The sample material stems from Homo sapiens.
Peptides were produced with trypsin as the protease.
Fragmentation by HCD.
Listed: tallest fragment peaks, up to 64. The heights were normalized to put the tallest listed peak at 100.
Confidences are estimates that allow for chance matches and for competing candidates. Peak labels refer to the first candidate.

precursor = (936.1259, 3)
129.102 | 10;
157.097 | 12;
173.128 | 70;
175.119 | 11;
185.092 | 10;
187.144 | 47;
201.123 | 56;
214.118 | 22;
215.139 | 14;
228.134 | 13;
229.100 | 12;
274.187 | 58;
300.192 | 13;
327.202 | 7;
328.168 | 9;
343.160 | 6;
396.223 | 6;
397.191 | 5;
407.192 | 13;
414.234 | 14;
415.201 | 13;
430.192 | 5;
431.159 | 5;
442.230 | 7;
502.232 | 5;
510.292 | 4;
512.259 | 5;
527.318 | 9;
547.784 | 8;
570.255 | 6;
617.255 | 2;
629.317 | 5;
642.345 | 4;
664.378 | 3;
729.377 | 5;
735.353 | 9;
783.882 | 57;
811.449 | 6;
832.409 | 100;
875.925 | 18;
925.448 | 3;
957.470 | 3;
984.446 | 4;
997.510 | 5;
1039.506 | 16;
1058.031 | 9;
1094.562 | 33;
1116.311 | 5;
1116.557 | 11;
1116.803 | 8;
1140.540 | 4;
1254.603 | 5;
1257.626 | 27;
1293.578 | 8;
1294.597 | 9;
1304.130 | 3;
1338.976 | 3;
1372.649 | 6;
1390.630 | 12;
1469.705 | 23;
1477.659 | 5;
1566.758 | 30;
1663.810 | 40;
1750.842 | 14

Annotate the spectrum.
* 832.409 = y14++
* 173.128 = a2
* 274.187 = y2
* 783.882 = y13++
* 201.123 = b2
* 1663.810 = y14
* 1094.562 = y9
* 1566.758 = y13
* 1257.626 = y10
* 1469.705 = y12
* 214.118 = internal VN
* 875.925 = y15++
* 1039.506 = y18++
* 414.234 = b4
* 1750.842 = y15
* 415.201 = internal SPMV
* 228.134 = internal NL
* 300.192 = b3
* 407.192 = internal PPPD
* 229.100 = internal PM
* 157.097 = internal SP-CO
* 175.119 = y1
* 185.092 = internal SP
* 527.318 = b5
* 735.353 = y12++
* 328.168 = internal PMV
* 547.784 = y9++
* 442.230 = internal VNLD
* 327.202 = internal IVN
* 1372.649 = y11
* 570.255 = internal PPPDY
* 343.160 = internal NLD
* 811.449 = y6
* 396.223 = b4-H2O
* 997.510 = y8
* 430.192 = internal NLDS
* 729.377 = b7
* 431.159 = internal DSPM
* 629.317 = y10++
* 510.292 = b5-NH3
* 1140.540 = y20++
* 642.345 = b6
* 957.470 = b9
* 664.378 = y5

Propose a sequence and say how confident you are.
1. SIVNLDSPMVSPPPDYPGEFFKDVR, very high, 99%

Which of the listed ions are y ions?
y1, y2, y5, y6, y8, y9, y10, y11, y12, y13, y14, y15, y18 and y20.